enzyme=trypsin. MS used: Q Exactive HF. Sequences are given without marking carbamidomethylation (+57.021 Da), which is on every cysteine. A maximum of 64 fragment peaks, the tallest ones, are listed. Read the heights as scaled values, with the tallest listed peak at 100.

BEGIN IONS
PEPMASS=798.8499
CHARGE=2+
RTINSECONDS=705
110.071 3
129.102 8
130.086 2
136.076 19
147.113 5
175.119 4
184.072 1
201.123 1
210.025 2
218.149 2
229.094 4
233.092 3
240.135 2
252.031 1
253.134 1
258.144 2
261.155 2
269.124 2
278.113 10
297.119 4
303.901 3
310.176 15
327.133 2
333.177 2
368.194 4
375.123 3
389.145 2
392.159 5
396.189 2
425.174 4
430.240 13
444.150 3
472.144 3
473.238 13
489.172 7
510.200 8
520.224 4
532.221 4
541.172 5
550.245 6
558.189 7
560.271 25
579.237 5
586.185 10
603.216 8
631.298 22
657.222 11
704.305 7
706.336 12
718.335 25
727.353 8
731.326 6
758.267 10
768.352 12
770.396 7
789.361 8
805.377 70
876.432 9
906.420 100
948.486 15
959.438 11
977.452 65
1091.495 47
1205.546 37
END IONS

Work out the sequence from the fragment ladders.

The 2+ precursor at m/z 798.8499 corresponds to a neutral mass of 1595.685 Da.

y series from the C-terminal end, starting value H2O + H+ (19.018):
y1 147.113: +128.095 = K
y2 310.176: +163.063 = Y
y3 473.238: +163.062 = Y
y4 560.271: +87.033 = S
y5 631.298: +71.027 = A
y6 718.335: +87.037 = S
y7 805.377: +87.042 = S
y8 906.420: +101.043 = T
y9 977.452: +71.032 = A
y10 1091.495: +114.043 = N
y11 1205.546: +114.051 = N
End of the y ladder to MH+: 391.15 = residues not identified by this step

We read the b series from the N-terminus, starting from a proton (1.007):
b? 278.113: +277.106 = a gap consistent with N + Y
b? 392.159: +114.046 = N

So far the sequence reads <277.106>NNNATSSASYYK, with masses in place of the unread parts.

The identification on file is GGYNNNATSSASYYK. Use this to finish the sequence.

GGY accounts for the 277.106 gap (calc. 277.106).
The peptide's calculated mass is 1595.685 Da.

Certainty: 0.99
Fragment annotation:
147.113 → y1
310.176 → y2
473.238 → y3
560.271 → y4
631.298 → y5
718.335 → y6
805.377 → y7
906.420 → y8
977.452 → y9
1091.495 → y10
1205.546 → y11
278.113 → b3
392.159 → b4
129.102 → y1-H2O
130.086 → y1-NH3
959.438 → y9-H2O
375.123 → b4-NH3
489.172 → b5-NH3
603.216 → b6-NH3
229.094 → int NN
327.133 → int YY
136.076 → Y immonium